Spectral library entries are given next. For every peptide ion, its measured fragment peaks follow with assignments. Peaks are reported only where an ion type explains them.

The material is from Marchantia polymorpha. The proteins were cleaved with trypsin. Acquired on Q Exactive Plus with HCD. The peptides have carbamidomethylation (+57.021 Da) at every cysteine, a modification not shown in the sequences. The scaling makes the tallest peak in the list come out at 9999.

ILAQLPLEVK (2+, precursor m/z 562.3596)
1010.620, 1373 "y9"
897.539, 9218 "y8"
826.497, 1505 "y7"
809.471, 1211 "y7-NH3"
808.492, 457 "y7-H2O"
698.443, 3144 "y6"
585.360, 6757 "y5"
453.269, 435 "int LPLE"
439.254, 986 "int PLEV"
426.271, 1081 "b4"
404.749, 606 "y7-H2O 2+"
375.224, 517 "y3"
357.212, 299 "y3-H2O"
340.185, 1965 "int PLE"
313.187, 1366 "int LAQ"
298.211, 789 "b3"
293.183, 364 "y5 2+"
246.181, 905 "y2"
227.175, 6469 "b2"
211.145, 431 "int LP"
200.103, 1974 "int AQ"
199.180, 9999 "a2"
185.128, 759 "int LA"
183.149, 473 "int LP-CO"
157.133, 591 "int LA-CO"
147.113, 1354 "y1"
130.086, 857 "y1-NH3"
129.102, 2013 "y1-H2O"
101.071, 465 "immonium Q"
Estimated probability: 99%

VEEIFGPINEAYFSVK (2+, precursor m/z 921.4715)
1484.782, 599 "y13"
1371.691, 5854 "y12"
1224.623, 7275 "y11"
1167.601, 3991 "y10"
1070.540, 323 "y9"
957.468, 1583 "y8"
843.422, 696 "y7"
714.381, 1206 "y6"
686.346, 636 "y12 2+"
643.343, 1269 "y5"
618.311, 363 "b5"
612.816, 410 "y11 2+"
590.314, 355 "a5"
584.305, 1067 "y10 2+"
519.245, 417 "int EEIF"
480.282, 1308 "y4"
471.244, 1678 "b4"
443.249, 1573 "a4"
390.204, 356 "int EIF"
372.176, 1308 "int EEI"
358.160, 9999 "b3"
354.166, 472 "int EEI-H2O"
333.213, 1020 "y3"
330.164, 401 "a3"
261.159, 568 "int IF"
259.092, 1295 "int EE"
246.180, 414 "y2"
243.132, 938 "int EI"
233.165, 495 "int IF-CO"
229.118, 6274 "b2"
215.139, 1276 "int EI-CO"
211.143, 347 "int PI"
201.123, 2417 "a2"
183.149, 802 "int PI-CO"
147.112, 774 "y1"
136.076, 516 "immonium Y"
129.102, 475 "y1-H2O"
120.081, 1400 "immonium F"
102.055, 366 "immonium E"
Estimated probability: 99%

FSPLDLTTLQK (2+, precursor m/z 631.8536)
1115.632, 364 "y10"
1028.594, 3335 "y9"
931.541, 3095 "y8"
818.458, 6987 "y7"
703.432, 1720 "y6"
641.350, 368 "int PLDLTT"
623.340, 464 "p-NH3 2+"
590.348, 1920 "y5"
558.318, 536 "y10 2+"
514.801, 9999 "y9 2+"
506.290, 307 "y9-NH3 2+"
505.797, 534 "y9-H2O 2+"
489.301, 1089 "y4"
439.256, 413 "int PLDL"
413.202, 534 "int SPLD"
388.254, 632 "y3"
326.170, 2325 "int PLD"
314.148, 312 "b3-H2O"
275.170, 944 "y2"
258.144, 606 "y2-NH3"
257.160, 423 "y2-H2O"
235.107, 1527 "b2"
211.143, 2370 "int PL"
207.112, 3733 "a2"
185.091, 412 "int SP"
183.149, 4980 "int PL-CO"
157.097, 296 "int SP-CO"
147.112, 1299 "y1"
130.086, 591 "y1-NH3"
129.102, 868 "y1-H2O"
120.081, 4250 "immonium F"
101.071, 515 "immonium Q"
Estimated probability: 99%

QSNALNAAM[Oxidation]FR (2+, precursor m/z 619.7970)
1110.530, 1255 "y10"
1023.504, 2639 "y9"
845.460, 1413 "y8-CH4SO"
838.422, 4885 "y7"
725.338, 8478 "y6"
661.341, 5352 "y6-CH4SO"
610.795, 9999 "p-H2O 2+"
547.295, 1649 "y5-CH4SO"
540.260, 3341 "y4"
476.261, 1313 "y4-CH4SO"
401.176, 1338 "b4"
384.151, 7695 "b4-NH3"
383.168, 1382 "b4-H2O"
322.187, 1322 "y2"
313.114, 6511 "b3-NH3"
216.097, 4699 "b2"
199.071, 1399 "b2-NH3"
198.087, 2183 "b2-H2O"
188.102, 1447 "a2"
186.087, 1548 "int NA"
175.119, 4185 "y1"
120.081, 6770 "immonium F"
101.071, 7279 "a1"
Estimated probability: 90%